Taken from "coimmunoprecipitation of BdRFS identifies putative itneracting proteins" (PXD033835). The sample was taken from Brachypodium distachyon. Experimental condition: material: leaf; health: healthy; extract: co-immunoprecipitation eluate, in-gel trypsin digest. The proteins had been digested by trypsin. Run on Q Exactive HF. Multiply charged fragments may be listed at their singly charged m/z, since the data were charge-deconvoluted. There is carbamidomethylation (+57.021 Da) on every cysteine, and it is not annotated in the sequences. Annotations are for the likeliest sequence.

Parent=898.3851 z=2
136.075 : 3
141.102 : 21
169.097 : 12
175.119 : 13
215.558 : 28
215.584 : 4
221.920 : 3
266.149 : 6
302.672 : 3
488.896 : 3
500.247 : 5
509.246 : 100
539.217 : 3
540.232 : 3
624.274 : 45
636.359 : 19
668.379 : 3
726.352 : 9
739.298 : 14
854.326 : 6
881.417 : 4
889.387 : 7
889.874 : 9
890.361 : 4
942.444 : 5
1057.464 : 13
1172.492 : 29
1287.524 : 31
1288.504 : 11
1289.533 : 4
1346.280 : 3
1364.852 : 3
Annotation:
mz,ion
509.25,y5
624.27,y6
1287.52,b13
1172.49,b12
141.10,a2
739.30,y7
1057.46,b11
175.12,y1
169.10,b2
889.87,p-NH3^2
889.39,p-H2O^2
854.33,y8
266.15,b3
500.25,b5
942.44,b10
136.08,immonium Y
Ranking:
1. APPAYGGGRDDDDGGYGR (confidence 90%)
Mods: none
Matched intensity: 75%
Cleavages seen: 8 of 17
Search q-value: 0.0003
Taxon: Brachypodium distachyon